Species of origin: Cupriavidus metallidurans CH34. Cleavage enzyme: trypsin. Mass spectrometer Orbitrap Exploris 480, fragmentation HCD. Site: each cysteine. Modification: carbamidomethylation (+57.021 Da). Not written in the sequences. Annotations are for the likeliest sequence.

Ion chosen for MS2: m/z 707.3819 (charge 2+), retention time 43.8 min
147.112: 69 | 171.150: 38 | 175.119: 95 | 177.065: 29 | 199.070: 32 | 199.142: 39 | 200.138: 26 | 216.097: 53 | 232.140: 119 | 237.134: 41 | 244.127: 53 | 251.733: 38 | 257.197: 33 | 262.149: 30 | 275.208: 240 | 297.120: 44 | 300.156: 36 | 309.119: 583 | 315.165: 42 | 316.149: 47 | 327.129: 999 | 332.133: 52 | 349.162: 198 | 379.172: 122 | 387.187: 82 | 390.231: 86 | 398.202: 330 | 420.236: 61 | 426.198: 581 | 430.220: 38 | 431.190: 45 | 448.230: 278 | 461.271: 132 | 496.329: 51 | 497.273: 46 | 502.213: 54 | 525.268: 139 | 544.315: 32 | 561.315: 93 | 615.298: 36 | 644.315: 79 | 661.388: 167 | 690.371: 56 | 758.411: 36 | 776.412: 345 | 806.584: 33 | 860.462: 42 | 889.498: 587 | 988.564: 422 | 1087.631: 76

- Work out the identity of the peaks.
  b(3) = 327.129; y(8) = 889.498; b(3)-H2O = 309.119; b(4) = 426.198; y(9) = 988.564; y(7) = 776.412; a(4) = 398.202; y(2) = 275.208; y(6) = 661.388; b(5) = 525.268; y(4) = 461.271; y(3) = 390.231; internal-DSIA = 387.187; y(10) = 1087.631; y(1) = 147.112; internal-SQ = 216.097; internal-DK = 244.127; internal-IDS = 316.149; a(5) = 497.273; internal-SQV = 315.165; internal-VV = 199.142; internal-VV-CO = 171.150; internal-IAD = 300.156; y(7)-H2O = 758.411; y(2)-H2O = 257.197; y(10)^2+ = 544.315; b(2) = 199.070

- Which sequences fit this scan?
  - [Gln->pyro-Glu]-QSQVVIDSIADKK, 99%